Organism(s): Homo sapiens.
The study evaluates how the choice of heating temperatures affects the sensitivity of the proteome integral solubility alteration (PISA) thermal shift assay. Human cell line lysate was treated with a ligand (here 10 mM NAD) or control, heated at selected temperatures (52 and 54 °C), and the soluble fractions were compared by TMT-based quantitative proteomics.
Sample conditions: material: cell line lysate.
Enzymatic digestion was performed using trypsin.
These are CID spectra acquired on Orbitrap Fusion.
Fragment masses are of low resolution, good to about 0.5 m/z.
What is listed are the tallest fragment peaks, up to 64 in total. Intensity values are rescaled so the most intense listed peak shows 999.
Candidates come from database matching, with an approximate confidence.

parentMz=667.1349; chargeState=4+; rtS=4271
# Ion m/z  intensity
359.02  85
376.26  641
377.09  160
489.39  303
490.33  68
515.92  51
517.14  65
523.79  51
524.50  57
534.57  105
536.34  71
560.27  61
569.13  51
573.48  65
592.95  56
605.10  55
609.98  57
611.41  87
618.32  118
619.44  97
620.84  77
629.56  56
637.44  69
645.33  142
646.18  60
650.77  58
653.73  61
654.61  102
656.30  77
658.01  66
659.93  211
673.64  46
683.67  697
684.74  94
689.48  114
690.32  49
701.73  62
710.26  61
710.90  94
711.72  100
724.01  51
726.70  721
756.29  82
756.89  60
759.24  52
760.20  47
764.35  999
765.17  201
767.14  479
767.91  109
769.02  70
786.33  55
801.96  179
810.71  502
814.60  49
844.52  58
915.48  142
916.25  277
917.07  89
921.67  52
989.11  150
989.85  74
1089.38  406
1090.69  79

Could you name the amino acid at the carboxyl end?
Lysine, symbol K.

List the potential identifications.
(+229.16)-RPFSQC(+57.02)LSTIISPLFAELK(+229.16), probability 0.99

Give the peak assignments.
y1 376.26
y1 M+1 377.09
y2 489.39
y2 M+1 490.33
y3 618.32
b9-NH3++ or b9-H2O++ 645.33
y4 689.48
y4 M+1 690.32
b11++ 767.14
b12++ 810.71
b14++ 915.48
b15++ 989.11
b17++ 1089.38

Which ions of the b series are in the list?
b11, b12, b14, b15 and b17.

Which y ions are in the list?
y1, y2, y3 and y4.